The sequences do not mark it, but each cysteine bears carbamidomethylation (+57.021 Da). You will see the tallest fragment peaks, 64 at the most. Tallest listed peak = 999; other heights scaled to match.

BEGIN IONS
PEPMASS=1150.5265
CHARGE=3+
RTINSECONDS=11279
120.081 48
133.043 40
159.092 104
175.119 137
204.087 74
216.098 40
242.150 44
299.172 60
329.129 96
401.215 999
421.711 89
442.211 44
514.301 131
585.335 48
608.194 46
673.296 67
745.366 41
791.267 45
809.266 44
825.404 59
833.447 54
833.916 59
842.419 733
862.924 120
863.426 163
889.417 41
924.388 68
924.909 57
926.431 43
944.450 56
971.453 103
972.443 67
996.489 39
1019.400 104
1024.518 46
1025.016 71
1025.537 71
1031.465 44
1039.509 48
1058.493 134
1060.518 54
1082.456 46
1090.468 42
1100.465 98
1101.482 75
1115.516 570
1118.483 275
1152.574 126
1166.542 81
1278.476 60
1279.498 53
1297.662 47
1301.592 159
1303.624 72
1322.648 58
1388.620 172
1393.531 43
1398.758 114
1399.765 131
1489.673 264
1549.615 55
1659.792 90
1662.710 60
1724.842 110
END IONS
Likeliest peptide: STCSGDSGGPLVCN[+0.9840]GVLQGITSWGSEPCALPER (very strong, 99%)
Chemical formula: C142H225N41O53S3 | Intensity explained: 69% | Backbone bonds with an ion: 20 of 32 | Organism: Homo sapiens | Measured neutral mass: 3448.558 Da
Fragment ions: [(133.043, "Imm-C(cam)"), (159.092, "Imm-W"), (175.119, "y1"), (242.150, "int LQ"), (299.172, "int LQG"), (329.129, "int PCA"), (401.215, "y3"), (421.711, "y7^2"), (442.211, "int PCAL"), (514.301, "y4"), (585.335, "y5"), (608.194, "b6"), (745.366, "y6"), (791.267, "b9-18"), (809.266, "b9"), (825.404, "y7-17"), (842.419, "y7"), (971.453, "y8"), (1019.400, "b11"), (1058.493, "y9"), (1100.465, "b12-18"), (1115.516, "y10"), (1118.483, "b12"), (1166.542, "y21^2"), (1301.592, "y11"), (1388.620, "y12"), (1393.531, "b14"), (1489.673, "y13"), (1549.615, "b16"), (1659.792, "y15"), (1662.710, "b17")]

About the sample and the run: Sample origin: Homo sapiens. Proteolysis was carried out with trypsin. Fragmentation by HCD.